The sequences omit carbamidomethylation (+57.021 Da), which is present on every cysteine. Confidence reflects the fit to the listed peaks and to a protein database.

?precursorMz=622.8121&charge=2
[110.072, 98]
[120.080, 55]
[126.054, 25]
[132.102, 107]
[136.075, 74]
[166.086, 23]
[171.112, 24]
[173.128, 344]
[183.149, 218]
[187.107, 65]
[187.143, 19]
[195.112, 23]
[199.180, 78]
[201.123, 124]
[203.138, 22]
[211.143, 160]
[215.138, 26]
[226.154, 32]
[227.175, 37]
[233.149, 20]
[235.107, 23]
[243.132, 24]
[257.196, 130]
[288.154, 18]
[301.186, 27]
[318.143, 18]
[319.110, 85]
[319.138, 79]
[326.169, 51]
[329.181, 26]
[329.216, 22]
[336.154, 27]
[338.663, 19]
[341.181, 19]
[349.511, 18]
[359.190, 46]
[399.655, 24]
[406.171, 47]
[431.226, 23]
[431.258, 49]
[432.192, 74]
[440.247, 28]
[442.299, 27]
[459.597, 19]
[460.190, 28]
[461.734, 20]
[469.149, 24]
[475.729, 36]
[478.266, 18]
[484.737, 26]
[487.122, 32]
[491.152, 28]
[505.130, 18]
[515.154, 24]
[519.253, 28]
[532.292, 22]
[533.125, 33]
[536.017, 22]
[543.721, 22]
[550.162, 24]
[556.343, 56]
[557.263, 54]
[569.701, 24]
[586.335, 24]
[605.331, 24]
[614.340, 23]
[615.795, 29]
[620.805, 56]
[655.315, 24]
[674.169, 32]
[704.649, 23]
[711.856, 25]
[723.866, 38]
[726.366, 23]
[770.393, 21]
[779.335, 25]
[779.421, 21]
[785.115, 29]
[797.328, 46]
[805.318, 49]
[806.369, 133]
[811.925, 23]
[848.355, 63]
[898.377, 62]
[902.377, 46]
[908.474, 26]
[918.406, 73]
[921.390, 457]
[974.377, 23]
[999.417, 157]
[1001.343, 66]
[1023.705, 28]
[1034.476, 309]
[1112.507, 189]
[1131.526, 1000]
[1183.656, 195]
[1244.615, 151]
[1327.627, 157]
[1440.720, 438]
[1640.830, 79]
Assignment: IPIDGTELSHY
Probability: 99%
PTMs: none; Elemental formula: C56H85N13O19; Precursor mass error: +0.9 ppm; Explained intensity: 40%; Source protein: Activating molecule in BECN1-regulated autophagy protein 1 (AMBRA1, Q9C0C7); Order taken from the database: G5-E7, H10-Y11
Fragment ions:
  1131.53 y10
  921.39 y8
  1034.48 y9
  183.15 a2
  211.14 b2
  1244.62 precursor
  806.37 y7
  110.07 immonium H
  319.14 y2
  136.08 immonium Y
  557.26 y10-H2O++
  326.17 internal PID
  406.17 y3
  519.25 y4
  908.47 b9-H2O
  726.37 b7
  478.27 b5-H2O

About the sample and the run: The sample: organism: Homo sapiens infected with Mycobacterium bovis BCG; strain: THP-1; material: macrophage-like cells (PMA-differentiated); treatment: infection with BCG-GFP; extract: HLA class I-bound peptides (W6/32 immunoprecipitation); fraction: pooled odd HPLC fractions. No protease step here; the peptides were measured undigested. Instrument: Orbitrap Fusion Lumos.